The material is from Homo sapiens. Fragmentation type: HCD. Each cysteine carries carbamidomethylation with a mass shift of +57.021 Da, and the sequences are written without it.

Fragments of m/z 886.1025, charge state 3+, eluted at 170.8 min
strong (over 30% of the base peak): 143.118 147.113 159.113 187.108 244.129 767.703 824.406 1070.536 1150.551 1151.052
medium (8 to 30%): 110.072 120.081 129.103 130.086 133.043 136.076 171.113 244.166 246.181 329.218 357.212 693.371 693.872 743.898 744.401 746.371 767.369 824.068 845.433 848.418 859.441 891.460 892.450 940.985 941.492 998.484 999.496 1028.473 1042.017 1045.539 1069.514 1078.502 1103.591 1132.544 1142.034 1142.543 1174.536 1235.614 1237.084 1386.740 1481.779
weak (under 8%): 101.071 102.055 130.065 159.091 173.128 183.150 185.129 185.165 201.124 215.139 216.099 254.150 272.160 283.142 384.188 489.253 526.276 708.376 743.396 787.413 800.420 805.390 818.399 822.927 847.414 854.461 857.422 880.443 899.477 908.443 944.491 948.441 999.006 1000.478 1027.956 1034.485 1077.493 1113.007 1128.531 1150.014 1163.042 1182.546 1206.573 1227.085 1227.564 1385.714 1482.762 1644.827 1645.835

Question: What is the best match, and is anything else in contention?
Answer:
- SVGICGSDVHYWEYGRIGNFIVK, probability 99%

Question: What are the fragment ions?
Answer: y1 (147.113); y2 (246.181); y12 (1481.779); y13++ (822.927); y14++ (891.460); y15++ (940.985); y17++ (1042.017); y18++ (1070.536); y19++ (1150.551); y21++ (1235.614); y21+++ (824.068); b2 (187.108); b3 (244.129); b4 (357.212); y1-H2O (129.103); y1-NH3 (130.086); y19-NH3++ (1142.034); y21-NH3++ (1227.085); a2 (159.113); a4 (329.218); imm E (102.055); imm H (110.072); imm F (120.081); imm C(cam) (133.043); imm Y (136.076); imm W (159.091); y21+++ isotope (824.406); y15++ isotope (941.492); y19-NH3++ isotope (1142.543); y19++ isotope (1151.052)